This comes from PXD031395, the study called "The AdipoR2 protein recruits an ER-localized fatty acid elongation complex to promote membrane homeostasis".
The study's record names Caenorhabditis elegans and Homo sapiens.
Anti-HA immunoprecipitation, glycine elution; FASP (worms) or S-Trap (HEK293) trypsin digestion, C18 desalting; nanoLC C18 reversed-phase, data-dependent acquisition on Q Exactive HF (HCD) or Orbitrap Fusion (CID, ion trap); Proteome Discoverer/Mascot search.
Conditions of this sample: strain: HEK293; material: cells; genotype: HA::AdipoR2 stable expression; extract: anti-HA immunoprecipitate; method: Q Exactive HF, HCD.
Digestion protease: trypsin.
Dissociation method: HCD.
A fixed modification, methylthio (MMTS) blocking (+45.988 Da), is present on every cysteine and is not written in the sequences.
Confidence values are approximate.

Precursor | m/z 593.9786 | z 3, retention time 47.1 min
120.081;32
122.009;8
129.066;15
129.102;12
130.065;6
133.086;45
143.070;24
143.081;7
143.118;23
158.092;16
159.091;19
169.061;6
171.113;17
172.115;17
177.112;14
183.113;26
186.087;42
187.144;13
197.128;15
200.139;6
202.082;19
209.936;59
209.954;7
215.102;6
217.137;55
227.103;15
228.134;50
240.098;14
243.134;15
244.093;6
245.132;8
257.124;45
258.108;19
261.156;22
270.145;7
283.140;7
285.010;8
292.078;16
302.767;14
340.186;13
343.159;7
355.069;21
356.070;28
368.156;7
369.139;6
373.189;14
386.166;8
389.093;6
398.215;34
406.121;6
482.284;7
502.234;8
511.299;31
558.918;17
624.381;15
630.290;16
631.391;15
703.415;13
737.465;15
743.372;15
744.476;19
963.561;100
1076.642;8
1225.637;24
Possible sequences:
  GAVANAACLPELILHNK (confident)
Mods: only the fixed ones
Chemical formula: C77H130N22O22S2
Monoisotopic mass: 1778.9171 Da
Mass error: -1.8 ppm
Bonds covered: 10 of 16
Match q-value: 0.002
Organism: Homo sapiens
Neutral mass: 1778.914 Da
Residues whose order the peaks leave open: G1-A2, A4-A7, P10-E11, N16-K17
Fragment assignments:
261.156 y2
398.215 y3
511.299 y4
624.381 y5
737.465 y6
963.561 y8
482.284 y8^2
1076.642 y9
1225.637 y10
129.066 b2
228.134 b3
129.102 y1-H2O
200.139 a3
257.124 internal-ANA
292.078 internal-AAC
340.186 internal-LPE
406.121 internal-NAAC
703.415 internal-PELILH